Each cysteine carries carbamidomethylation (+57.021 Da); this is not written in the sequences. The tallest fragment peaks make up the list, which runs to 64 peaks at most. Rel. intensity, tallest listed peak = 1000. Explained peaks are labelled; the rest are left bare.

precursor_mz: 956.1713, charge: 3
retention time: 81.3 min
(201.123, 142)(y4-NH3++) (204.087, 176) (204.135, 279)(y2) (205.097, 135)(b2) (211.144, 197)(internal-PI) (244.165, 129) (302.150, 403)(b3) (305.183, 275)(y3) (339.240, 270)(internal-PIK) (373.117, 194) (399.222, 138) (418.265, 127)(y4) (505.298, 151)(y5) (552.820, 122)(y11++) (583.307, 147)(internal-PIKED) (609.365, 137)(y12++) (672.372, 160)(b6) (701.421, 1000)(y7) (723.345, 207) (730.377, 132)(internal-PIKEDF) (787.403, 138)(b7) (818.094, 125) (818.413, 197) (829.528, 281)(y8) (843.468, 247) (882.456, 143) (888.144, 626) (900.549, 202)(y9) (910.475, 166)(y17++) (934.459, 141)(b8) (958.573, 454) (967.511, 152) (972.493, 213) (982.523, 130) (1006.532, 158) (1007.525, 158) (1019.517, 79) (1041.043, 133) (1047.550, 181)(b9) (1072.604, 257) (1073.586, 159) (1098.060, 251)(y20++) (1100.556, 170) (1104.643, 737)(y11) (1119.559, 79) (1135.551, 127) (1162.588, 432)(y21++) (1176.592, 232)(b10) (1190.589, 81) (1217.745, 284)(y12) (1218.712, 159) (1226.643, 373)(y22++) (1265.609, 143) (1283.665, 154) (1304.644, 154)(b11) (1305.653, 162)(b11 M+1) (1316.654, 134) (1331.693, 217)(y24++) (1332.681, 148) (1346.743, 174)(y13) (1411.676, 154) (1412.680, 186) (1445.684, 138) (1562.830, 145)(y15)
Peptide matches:
1) GFPIKEDFLEQSEQ(+0.98)LFGAKPVSLTGK: 80%
2) GFPIKEDFLEQ(+0.98)SEQLFGAKPVSLTGK: 10%
Protein's organism: Homo sapiens

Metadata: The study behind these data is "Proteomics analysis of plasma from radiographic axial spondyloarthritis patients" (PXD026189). Origin (species): Homo sapiens. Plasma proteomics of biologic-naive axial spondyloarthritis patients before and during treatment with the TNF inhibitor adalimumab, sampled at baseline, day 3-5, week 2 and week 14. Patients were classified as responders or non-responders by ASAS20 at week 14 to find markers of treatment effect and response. Sample details: material: depleted plasma; time: baseline; treatment: none (pre-treatment); clinical group: axial spondyloarthritis, responder. enzyme=trypsin. The mass spectrometer was Q Exactive HF.